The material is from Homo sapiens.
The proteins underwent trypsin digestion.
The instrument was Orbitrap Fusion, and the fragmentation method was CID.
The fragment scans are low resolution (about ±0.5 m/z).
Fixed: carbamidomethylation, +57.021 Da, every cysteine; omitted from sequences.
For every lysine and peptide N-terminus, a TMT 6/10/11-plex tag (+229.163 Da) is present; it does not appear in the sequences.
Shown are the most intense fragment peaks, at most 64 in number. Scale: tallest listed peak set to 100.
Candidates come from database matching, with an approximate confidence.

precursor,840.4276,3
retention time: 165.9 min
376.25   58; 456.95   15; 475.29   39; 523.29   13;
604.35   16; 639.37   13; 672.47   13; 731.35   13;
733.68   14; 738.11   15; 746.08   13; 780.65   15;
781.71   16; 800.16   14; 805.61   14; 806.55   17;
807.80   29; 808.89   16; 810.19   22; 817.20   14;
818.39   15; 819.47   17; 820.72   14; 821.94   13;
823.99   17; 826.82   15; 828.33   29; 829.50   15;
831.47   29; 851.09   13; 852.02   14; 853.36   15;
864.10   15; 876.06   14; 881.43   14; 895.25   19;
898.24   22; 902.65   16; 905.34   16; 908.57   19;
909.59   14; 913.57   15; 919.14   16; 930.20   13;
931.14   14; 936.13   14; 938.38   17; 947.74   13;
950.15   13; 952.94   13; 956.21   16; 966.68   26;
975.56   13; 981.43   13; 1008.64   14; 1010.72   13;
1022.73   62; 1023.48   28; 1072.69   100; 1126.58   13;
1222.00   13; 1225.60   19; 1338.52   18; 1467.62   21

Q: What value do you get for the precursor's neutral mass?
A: 2518.261 Da = 3 × (m/z − 1.00728).

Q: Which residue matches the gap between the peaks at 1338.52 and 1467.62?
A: The match is glutamate (E): gap 129.10, residue mass 129.04.

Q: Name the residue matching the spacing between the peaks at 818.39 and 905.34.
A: Measured gap 86.95 versus residue mass 87.03: a match to serine (S).

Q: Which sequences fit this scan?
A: MDQGNYTSVLEFSDDIVK (prob. 0.99)

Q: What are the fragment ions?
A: 376.25 -> y1, 475.29 -> y2, 604.35 -> b3, 807.80 -> b12++, 818.39 -> y5, 905.34 -> y6, 930.20 -> y14++, 938.38 -> b6, 966.68 -> b15++, 1022.73 -> y16++, 1072.69 -> b17++, 1126.58 -> b8, 1225.60 -> b9, 1338.52 -> b10, 1467.62 -> b11